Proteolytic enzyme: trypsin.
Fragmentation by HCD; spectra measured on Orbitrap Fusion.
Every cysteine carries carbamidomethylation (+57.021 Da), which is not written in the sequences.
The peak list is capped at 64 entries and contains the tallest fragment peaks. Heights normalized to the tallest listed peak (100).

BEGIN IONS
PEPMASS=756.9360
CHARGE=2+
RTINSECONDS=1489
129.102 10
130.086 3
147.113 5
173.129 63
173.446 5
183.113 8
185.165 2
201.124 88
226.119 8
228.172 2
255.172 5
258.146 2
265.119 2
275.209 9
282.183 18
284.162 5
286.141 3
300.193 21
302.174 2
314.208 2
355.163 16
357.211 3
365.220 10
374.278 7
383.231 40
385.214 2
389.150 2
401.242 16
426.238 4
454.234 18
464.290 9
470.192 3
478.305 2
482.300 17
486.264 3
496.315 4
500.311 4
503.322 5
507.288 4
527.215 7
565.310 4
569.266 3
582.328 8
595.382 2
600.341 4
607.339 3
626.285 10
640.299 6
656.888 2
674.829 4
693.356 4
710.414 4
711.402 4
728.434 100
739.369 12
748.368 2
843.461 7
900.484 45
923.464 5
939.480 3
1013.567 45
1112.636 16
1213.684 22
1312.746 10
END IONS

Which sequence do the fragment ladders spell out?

The precursor is at m/z 756.9360, its charge is 2+, and its neutral mass is 1511.857 Da.

y series, C-terminal end first, starting from the mass of water plus a proton (19.018):
y1 147.113: +128.095 = K
y2 275.209: +128.096 = K
y3 374.278: +99.069 = V
y4 503.322: +129.044 = E
y6 728.434: +225.112 = a gap that could be P + Q
y7 843.461: +115.027 = D
y8 900.484: +57.023 = G
y9 1013.567: +113.083 = L/I
y10 1112.636: +99.069 = V
y11 1213.684: +101.048 = T
y12 1312.746: +99.062 = V
End of the y ladder to MH+: 200.12 = a gap that could be L/I + S, or T + V

b-ion series, N-terminus onward, starting at 1.007 (a proton):
b2 201.124: +200.117 = a gap that could be L/I + S, or T + V
b3 300.193: +99.069 = V
b4 401.242: +101.049 = T
b5 500.311: +99.069 = V

Together the steps give <gap 200.117>VTVLGD<gap 225.112>EVKK, with each open stretch written as its mass. Mass does not tell L from I, so L stands for either.

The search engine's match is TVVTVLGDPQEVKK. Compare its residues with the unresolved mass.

200.117 Da is TV, whose residues add up to 200.116.
225.112 Da is PQ, whose residues add up to 225.111.
The whole peptide comes to 1511.856 Da, against 1511.857 measured.

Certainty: 99%
Fragment assignments: 129.102: y1-H2O, 130.086: y1-NH3, 147.113: y1, 173.129: a2, 183.113: b2-H2O, 201.124: b2, 226.119: internal PQ, 228.172: internal VK, 275.209: y2, 282.183: b3-H2O, 286.141: internal LGD, 300.193: b3, 314.208: internal TVL, 355.163: internal PQE, 374.278: y3, 383.231: b4-H2O, 401.242: b4, 454.234: internal PQEV, 470.192: internal DPQE, 482.300: b5-H2O, 500.311: b5, 503.322: y4, 507.288: y9++, 582.328: internal PQEVK, 595.382: b6-H2O, 711.402: y6-NH3, 728.434: y6, 843.461: y7, 900.484: y8, 1013.567: y9, 1112.636: y10, 1213.684: y11, 1312.746: y12